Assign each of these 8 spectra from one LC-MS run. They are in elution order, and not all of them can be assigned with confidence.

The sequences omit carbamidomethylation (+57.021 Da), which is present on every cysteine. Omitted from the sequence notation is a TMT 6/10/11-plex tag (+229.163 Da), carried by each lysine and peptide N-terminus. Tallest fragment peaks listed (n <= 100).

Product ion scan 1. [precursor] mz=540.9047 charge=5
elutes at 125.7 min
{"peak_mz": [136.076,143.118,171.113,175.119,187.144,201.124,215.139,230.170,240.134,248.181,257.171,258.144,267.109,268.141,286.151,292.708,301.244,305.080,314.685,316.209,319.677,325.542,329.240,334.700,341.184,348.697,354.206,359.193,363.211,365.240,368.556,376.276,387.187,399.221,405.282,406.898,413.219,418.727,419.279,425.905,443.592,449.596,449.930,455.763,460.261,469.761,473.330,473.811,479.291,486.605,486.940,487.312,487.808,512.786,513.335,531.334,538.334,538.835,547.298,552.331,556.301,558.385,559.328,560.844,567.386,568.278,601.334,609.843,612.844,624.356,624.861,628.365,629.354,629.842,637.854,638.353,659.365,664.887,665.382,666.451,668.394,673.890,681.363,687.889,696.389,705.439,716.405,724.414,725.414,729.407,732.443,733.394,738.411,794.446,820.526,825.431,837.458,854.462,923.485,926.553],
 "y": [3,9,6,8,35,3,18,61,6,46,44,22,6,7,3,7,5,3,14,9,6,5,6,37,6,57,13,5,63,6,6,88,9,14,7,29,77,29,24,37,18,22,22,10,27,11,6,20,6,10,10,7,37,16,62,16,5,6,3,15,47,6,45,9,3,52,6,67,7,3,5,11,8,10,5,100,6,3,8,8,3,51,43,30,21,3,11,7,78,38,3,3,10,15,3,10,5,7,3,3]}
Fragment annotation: [(376.276, "y1"), (513.335, "y2"), (257.171, "y2²⁺"), (628.365, "y3"), (314.685, "y3²⁺"), (725.414, "y4"), (363.211, "y4²⁺"), (854.462, "y5"), (512.786, "y7²⁺"), (556.301, "y8²⁺"), (612.844, "y9²⁺"), (329.240, "b1"), (292.708, "b3²⁺"), (419.279, "b6²⁺"), (487.808, "b7²⁺"), (325.542, "b7³⁺"), (552.331, "b8²⁺"), (368.556, "b8³⁺"), (609.843, "b9²⁺"), (406.898, "b9³⁺"), (638.353, "b10²⁺"), (425.905, "b10³⁺"), (687.889, "b11²⁺"), (738.411, "b12²⁺"), (354.206, "y4-H2O²⁺"), (418.727, "y5-H2O²⁺"), (547.298, "y8-H2O²⁺"), (567.386, "b3-NH3"), (666.451, "b4-NH3"), (820.526, "b6-NH3"), (479.291, "b7-NH3²⁺"), (601.334, "b9-NH3²⁺"), (629.354, "b10-H2O²⁺"), (629.842, "b10-NH3²⁺"), (729.407, "b12-H2O²⁺"), (301.244, "a1"), (143.118, "int(GL-CO)"), (171.113, "int(GL)"), (187.144, "int(TI-CO)"), (201.124, "int(VT)"), (215.139, "int(TI)"), (240.134, "int(GVT-H2O)"), (258.144, "int(GVT)"), (267.109, "int(HE)"), (359.193, "int(TISG)"), (387.187, "int(SGLE)"), (230.170, "tag ion")]
Call: VVRVPGHEDGVTISGLEPDHK selected as M+1
Estimated confidence: 99%
Molecular formula: C113[13C]8H197N31[15N]2O36
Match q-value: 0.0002
Taxon: Homo sapiens
Residues the ladder does not order: V2-R3, V4-G6, G15-L16

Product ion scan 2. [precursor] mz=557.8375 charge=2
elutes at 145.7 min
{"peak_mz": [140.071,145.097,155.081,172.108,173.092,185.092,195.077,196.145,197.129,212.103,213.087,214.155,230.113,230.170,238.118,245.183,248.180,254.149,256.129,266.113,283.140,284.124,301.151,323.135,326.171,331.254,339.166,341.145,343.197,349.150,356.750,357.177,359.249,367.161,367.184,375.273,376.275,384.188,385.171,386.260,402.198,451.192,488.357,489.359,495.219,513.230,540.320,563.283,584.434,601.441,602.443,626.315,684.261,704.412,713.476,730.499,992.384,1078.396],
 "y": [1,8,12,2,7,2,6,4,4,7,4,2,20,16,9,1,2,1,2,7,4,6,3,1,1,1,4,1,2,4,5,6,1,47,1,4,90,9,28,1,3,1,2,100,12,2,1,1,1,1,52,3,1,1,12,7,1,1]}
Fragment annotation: no ion series assigned
Call: not identified

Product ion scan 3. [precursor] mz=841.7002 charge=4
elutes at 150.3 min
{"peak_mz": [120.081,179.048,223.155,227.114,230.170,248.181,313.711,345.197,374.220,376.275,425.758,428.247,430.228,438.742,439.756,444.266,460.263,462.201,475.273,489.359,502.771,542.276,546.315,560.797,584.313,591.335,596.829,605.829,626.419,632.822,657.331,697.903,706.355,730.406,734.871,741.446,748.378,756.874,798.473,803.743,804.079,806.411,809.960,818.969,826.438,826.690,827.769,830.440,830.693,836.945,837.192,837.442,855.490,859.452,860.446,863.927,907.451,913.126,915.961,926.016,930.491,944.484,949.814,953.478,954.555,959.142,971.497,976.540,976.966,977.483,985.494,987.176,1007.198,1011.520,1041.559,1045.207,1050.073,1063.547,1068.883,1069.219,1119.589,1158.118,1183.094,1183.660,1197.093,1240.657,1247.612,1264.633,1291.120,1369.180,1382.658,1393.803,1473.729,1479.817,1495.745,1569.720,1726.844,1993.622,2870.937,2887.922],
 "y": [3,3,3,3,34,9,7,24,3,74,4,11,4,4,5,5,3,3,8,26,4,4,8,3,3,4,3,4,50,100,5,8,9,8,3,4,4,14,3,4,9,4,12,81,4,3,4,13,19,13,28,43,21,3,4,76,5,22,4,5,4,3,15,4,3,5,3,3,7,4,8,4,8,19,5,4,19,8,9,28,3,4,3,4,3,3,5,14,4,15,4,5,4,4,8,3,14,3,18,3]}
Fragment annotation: [(376.275, "y1"), (489.359, "y2"), (626.419, "y3"), (313.711, "y3²⁺"), (741.446, "y4"), (798.473, "y5"), (855.490, "y6"), (428.247, "y6²⁺"), (954.555, "y7"), (1183.660, "y9"), (1393.803, "y11"), (818.969, "y13²⁺"), (546.315, "y13³⁺"), (926.016, "y15²⁺"), (976.540, "y16²⁺"), (1050.073, "y17²⁺"), (1158.118, "y19²⁺"), (345.197, "b1"), (444.266, "b2"), (591.335, "b3"), (374.220, "b4²⁺"), (438.742, "b5²⁺"), (1264.633, "b9"), (632.822, "b9²⁺"), (706.355, "b10²⁺"), (756.874, "b11²⁺"), (806.411, "b12²⁺"), (1726.844, "b13"), (863.927, "b13²⁺"), (907.451, "b14²⁺"), (985.494, "b15²⁺"), (657.331, "b15³⁺"), (803.743, "b19³⁺"), (1369.180, "b23²⁺"), (913.126, "b23³⁺"), (809.960, "y13-H2O²⁺"), (1041.559, "y17-NH3²⁺"), (730.406, "b4-NH3"), (859.452, "b5-NH3"), (430.228, "b5-NH3²⁺"), (930.491, "b6-NH3"), (1247.612, "b9-NH3"), (836.945, "precursor-H2O⁴⁺"), (837.192, "precursor-NH3⁴⁺"), (120.081, "imm F"), (230.170, "tag ion"), (804.079, "b19³⁺+i"), (837.442, "precursor-NH3⁴⁺+i")]
Call: DVFREATTDFTVDSRPLTQVGGDHIK selected as M+1
Estimated confidence: 99%
Molecular formula: C142[13C]8H238N38[15N]2O47
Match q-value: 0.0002
Taxon: Homo sapiens
Residues the ladder does not order: A6-T7, T8-D9, P16-L17, T18-Q19

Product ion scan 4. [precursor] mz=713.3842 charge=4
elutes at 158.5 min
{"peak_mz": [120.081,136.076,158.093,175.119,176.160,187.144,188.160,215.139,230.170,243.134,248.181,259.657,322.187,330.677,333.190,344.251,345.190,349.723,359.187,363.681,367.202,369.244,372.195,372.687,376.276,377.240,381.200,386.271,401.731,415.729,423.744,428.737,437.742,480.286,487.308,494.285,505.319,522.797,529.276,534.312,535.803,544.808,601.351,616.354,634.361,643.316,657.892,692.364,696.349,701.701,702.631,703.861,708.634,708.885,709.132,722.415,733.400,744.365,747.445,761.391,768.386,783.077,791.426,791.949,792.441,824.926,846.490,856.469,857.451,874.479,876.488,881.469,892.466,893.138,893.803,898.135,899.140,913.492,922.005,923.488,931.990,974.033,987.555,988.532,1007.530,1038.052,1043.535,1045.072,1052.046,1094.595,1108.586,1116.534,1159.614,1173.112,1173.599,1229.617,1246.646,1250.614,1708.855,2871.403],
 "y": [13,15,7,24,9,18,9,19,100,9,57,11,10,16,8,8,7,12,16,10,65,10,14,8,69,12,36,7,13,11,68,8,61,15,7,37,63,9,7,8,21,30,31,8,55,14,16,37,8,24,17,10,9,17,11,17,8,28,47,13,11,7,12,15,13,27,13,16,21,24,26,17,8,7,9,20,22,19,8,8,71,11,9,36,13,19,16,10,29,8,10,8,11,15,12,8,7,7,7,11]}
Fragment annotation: [(376.276, "y1"), (505.319, "y2"), (634.361, "y3"), (747.445, "y4"), (876.488, "y5"), (1007.530, "y6"), (1250.614, "y8"), (703.861, "y9²⁺"), (768.386, "y10²⁺"), (824.926, "y11²⁺"), (881.469, "y12²⁺"), (931.990, "y13²⁺"), (988.532, "y14²⁺"), (1045.072, "y15²⁺"), (386.271, "b1"), (330.677, "b3²⁺"), (761.391, "b4"), (381.200, "b4²⁺"), (874.479, "b5"), (437.742, "b5²⁺"), (987.555, "b6"), (494.285, "b6²⁺"), (544.808, "b7²⁺"), (601.351, "b8²⁺"), (657.892, "b9²⁺"), (722.415, "b10²⁺"), (922.005, "b13²⁺"), (1052.046, "b15²⁺"), (701.701, "b15³⁺"), (1108.586, "b16²⁺"), (1173.112, "b17²⁺"), (487.308, "y2-H2O"), (616.354, "y3-H2O"), (529.276, "b2-NH3"), (643.316, "b3-NH3"), (744.365, "b4-NH3"), (372.195, "b4-H2O²⁺"), (372.687, "b4-NH3²⁺"), (856.469, "b5-H2O"), (857.451, "b5-NH3"), (428.737, "b5-H2O²⁺"), (535.803, "b7-H2O²⁺"), (791.949, "b11-NH3²⁺"), (913.492, "b13-NH3²⁺"), (1043.535, "b15-NH3²⁺"), (733.400, "a4"), (708.634, "precursor-H2O⁴⁺"), (708.885, "precursor-NH3⁴⁺"), (187.144, "int(TL-CO)"), (215.139, "int(TL)"), (243.134, "int(IE)"), (230.170, "tag ion"), (709.132, "precursor-NH3⁴⁺+i")]
Call: RCNTLITLIERENMELEEK selected as M+1
Estimated confidence: 99%
Molecular formula: C115[13C]8H211N31[15N]2O39S2
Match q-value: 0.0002
Taxon: Homo sapiens
Residues the ladder does not order: C2-N3, E12-N13

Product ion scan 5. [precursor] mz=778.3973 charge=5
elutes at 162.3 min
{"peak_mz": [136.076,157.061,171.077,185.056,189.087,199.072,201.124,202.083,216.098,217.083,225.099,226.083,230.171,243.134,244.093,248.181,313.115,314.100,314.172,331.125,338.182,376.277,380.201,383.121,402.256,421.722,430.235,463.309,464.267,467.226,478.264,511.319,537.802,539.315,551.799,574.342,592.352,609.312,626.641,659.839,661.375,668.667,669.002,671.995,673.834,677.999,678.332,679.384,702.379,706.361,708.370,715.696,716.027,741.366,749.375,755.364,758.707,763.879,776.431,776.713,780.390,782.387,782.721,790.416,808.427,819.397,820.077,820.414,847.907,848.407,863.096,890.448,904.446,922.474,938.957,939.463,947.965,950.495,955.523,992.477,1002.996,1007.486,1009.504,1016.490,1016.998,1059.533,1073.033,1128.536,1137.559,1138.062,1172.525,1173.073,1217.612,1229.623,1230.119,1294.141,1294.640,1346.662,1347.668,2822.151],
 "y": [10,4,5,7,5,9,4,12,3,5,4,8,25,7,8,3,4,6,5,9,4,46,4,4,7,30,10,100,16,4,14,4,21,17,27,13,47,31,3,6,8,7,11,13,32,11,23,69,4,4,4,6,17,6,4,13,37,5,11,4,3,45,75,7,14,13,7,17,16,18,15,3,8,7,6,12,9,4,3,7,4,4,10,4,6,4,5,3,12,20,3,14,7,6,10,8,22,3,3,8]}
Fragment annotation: [(376.277, "y1"), (463.309, "y2"), (592.352, "y3"), (679.384, "y4"), (808.427, "y5"), (922.474, "y6"), (1009.504, "y7"), (402.256, "b2"), (539.315, "b3"), (702.379, "b4"), (380.201, "b5²⁺"), (574.342, "y3-H2O"), (661.375, "y4-H2O"), (790.416, "y5-H2O"), (992.477, "y7-NH3"), (955.523, "b7-CH4SO"), (1217.612, "b9-CH4SO"), (1346.662, "b10-CH4SO"), (511.319, "a3"), (313.115, "int(SNE-H2O)"), (314.172, "int(LEA)"), (331.125, "int(SNE)"), (338.182, "int(LSH)"), (467.226, "int(SHLE)"), (136.076, "imm Y"), (230.171, "tag ion"), (1347.668, "b10-CH4SO+i")]
Call: TAHYGM(+15.99)LFDEYQGLSHLEALEILSNESESK selected as M+2
Estimated confidence: 85%
Close rivals: other (prob. 15%)
Molecular formula: C166[13C]8H267N39[15N]2O57S
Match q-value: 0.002
Taxon: Homo sapiens
Residues the ladder does not order: T1-A2, M6-L23

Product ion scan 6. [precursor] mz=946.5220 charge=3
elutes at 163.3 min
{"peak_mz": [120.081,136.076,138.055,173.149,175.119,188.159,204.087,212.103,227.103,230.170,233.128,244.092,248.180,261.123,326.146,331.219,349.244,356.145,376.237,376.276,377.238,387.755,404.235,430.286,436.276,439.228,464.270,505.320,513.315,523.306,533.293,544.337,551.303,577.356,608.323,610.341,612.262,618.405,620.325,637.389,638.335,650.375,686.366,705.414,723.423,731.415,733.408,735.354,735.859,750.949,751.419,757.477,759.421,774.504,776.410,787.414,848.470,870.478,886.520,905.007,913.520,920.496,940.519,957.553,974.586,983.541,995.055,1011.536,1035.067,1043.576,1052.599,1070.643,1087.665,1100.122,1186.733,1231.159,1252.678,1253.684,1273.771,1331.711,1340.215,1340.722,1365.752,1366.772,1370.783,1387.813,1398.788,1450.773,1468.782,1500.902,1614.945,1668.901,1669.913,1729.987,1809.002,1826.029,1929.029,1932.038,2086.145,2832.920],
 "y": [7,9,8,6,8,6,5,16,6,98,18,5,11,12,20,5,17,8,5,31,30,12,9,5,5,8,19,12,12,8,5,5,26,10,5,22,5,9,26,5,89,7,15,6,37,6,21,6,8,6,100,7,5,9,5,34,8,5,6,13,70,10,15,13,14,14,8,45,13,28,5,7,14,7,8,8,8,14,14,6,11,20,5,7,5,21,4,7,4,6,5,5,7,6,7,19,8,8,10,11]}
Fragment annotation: [(376.276, "y1"), (505.320, "y2"), (618.405, "y3"), (774.504, "y4"), (387.755, "y4²⁺"), (974.586, "y6"), (1087.665, "y7"), (544.337, "y7²⁺"), (1186.733, "y8"), (1273.771, "y9"), (637.389, "y9²⁺"), (1387.813, "y10"), (1500.902, "y11"), (750.949, "y11²⁺"), (1614.945, "y12"), (1826.029, "y14"), (913.520, "y14²⁺"), (995.055, "y15²⁺"), (2086.145, "y16"), (1043.576, "y16²⁺"), (1100.122, "y17²⁺"), (377.238, "b1"), (464.270, "b2"), (551.303, "b3"), (638.335, "b4"), (751.419, "b5"), (848.470, "b6"), (1011.536, "b7"), (1231.159, "b20²⁺"), (757.477, "y4-NH3"), (886.520, "y5-NH3"), (957.553, "y6-NH3"), (1070.643, "y7-NH3"), (1370.783, "y10-NH3"), (1809.002, "y14-NH3"), (905.007, "y14-NH3²⁺"), (1035.067, "y16-NH3²⁺"), (533.293, "b3-H2O"), (620.325, "b4-H2O"), (733.408, "b5-H2O"), (349.244, "a1"), (436.276, "a2"), (523.306, "a3"), (610.341, "a4"), (723.423, "a5"), (983.541, "a7"), (940.519, "precursor-NH3³⁺"), (212.103, "int(PN)"), (233.128, "int(PY-CO)"), (261.123, "int(PY)"), (326.146, "int(PNN)"), (439.228, "int(PNNL)"), (120.081, "imm F"), (136.076, "imm Y"), (230.170, "tag ion")]
Call: FSSSLPYPNNLNSVLAERLEK selected as M+1
Estimated confidence: 99%
Molecular formula: C122[13C]8H208N30[15N]2O38
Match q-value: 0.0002
Taxon: Homo sapiens
Residues the ladder does not order: P8-N9, A16-E17

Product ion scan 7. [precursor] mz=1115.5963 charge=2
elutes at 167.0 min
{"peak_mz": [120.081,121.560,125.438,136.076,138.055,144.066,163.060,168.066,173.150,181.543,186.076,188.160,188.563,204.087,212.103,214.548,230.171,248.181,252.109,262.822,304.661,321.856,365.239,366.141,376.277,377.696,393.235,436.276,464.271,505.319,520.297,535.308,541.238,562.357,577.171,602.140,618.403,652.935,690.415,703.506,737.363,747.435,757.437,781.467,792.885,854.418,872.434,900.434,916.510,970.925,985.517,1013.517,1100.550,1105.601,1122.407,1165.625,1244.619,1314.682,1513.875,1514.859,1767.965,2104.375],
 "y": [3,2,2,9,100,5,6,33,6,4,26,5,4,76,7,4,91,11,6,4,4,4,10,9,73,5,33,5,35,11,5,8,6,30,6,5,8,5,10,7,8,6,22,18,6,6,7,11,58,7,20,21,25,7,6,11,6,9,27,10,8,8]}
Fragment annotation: [(376.277, "y1"), (562.357, "y2"), (690.415, "y3"), (916.510, "y5"), (393.235, "b1"), (464.271, "b2"), (535.308, "b3"), (737.363, "b5"), (900.434, "b6"), (1013.517, "b7"), (1100.550, "b8"), (1314.682, "b10"), (365.239, "a1"), (436.276, "a2"), (872.434, "a6"), (985.517, "a7"), (136.076, "imm Y"), (230.171, "tag ion")]
Call: YAAS(+27.99)SYLSLTPEQWK
Estimated confidence: 40%
Close rivals: YAASS(+27.99)YLSLTPEQWK (prob. 40%); YAASSYLS(+27.99)LTPEQWK (prob. 10%)

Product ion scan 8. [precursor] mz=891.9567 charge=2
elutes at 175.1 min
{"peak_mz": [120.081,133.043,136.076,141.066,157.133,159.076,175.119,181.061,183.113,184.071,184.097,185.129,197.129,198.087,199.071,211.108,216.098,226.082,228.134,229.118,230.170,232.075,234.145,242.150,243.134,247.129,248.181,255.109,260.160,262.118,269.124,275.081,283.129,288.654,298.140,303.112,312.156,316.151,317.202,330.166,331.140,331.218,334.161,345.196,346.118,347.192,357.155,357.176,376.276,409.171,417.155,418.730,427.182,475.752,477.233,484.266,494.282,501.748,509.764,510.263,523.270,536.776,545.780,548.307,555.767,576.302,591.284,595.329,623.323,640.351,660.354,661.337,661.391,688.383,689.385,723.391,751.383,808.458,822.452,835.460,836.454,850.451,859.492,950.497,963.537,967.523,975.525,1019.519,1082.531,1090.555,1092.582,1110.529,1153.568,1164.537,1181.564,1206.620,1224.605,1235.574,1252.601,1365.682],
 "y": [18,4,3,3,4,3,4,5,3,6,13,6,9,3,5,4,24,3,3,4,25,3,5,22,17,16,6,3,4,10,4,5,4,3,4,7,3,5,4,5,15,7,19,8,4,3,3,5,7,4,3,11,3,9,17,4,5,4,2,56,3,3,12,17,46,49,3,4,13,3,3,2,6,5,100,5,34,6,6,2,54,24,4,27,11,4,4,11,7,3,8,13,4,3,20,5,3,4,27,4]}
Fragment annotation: [(260.160, "y2"), (347.192, "y3"), (317.202, "b1"), (477.233, "b2"), (576.302, "b3"), (689.385, "b4"), (836.454, "b5"), (950.497, "b6"), (1110.529, "b7"), (1181.564, "b8"), (1252.601, "b9"), (1365.682, "b10"), (242.150, "y2-H2O"), (243.134, "y2-NH3"), (330.166, "y3-NH3"), (1164.537, "b8-NH3"), (1235.574, "b9-NH3"), (548.307, "a3"), (661.391, "a4"), (808.458, "a5"), (1082.531, "a7"), (1153.568, "a8"), (1224.605, "a9"), (303.112, "int(CAA)"), (346.118, "int(NCA)"), (417.155, "int(NCAA)"), (120.081, "imm F"), (133.043, "imm C(cam)"), (230.170, "tag ion")]
Call: SCVLFNCAALASQI
Estimated confidence: 99%
Molecular formula: C74[13C]4H128N19[15N]O23S2
Mass error: -1.0 ppm
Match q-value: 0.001
Taxon: Homo sapiens
Residues the ladder does not order: Q13-I14

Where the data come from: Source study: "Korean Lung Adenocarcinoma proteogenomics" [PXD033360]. The sample was prepared from Homo sapiens. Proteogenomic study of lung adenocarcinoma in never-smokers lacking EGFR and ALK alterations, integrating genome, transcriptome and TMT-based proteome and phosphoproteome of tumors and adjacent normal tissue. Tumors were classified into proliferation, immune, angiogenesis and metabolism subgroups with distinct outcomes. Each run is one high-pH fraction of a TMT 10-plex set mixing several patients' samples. Sample details: material: lung tissue; clinical group: never-smoker lung adenocarcinoma without EGFR or ALK alteration; extract: tryptic peptides, high-pH reversed-phase fraction, global proteome; fraction: 14. The peptides come from proteins digested with trypsin. Acquisition: HCD on Q Exactive.